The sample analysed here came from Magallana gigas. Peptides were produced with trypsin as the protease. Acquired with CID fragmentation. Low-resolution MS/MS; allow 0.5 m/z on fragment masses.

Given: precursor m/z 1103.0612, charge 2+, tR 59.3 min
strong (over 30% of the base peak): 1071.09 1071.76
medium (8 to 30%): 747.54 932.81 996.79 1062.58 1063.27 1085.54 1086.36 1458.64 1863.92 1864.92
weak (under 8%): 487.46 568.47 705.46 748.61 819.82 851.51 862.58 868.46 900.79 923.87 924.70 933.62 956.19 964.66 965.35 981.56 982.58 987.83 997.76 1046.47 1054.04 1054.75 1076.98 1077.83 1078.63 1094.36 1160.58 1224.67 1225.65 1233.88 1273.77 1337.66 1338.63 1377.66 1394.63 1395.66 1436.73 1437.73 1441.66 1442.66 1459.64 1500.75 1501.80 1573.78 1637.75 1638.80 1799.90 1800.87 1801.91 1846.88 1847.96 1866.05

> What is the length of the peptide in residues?
The peptide is 18 residues long.

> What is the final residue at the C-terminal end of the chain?
Arginine [R].

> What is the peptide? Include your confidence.
1. NVKPEHYLNTM[+15.9949]DFLQAIR	high, 99%

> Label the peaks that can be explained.
747.54 (y6); 862.58 (y7); 1224.67 (y10); 1337.66 (y11); 1500.75 (y12); 1637.75 (y13); 1863.92 (y15); 932.81 (y15 2+); 996.79 (y16 2+); 705.46 (b6); 868.46 (b7); 981.56 (b8); 1458.64 (b12); 1441.66 (b12-NH3); 748.61 (y6 isotope); 982.58 (b8 isotope); 1225.65 (y10 isotope); 1338.63 (y11 isotope); 1442.66 (b12-NH3 isotope); 1459.64 (b12 isotope); 1501.80 (y12 isotope); 1638.80 (y13 isotope); 1864.92 (y15 isotope)

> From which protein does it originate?
Isocitrate dehydrogenase [NADP] (Q5QGY7), residues 426 to 443; number of other genes with the same peptide: 11.

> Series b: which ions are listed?
b6, b7, b8 and b12.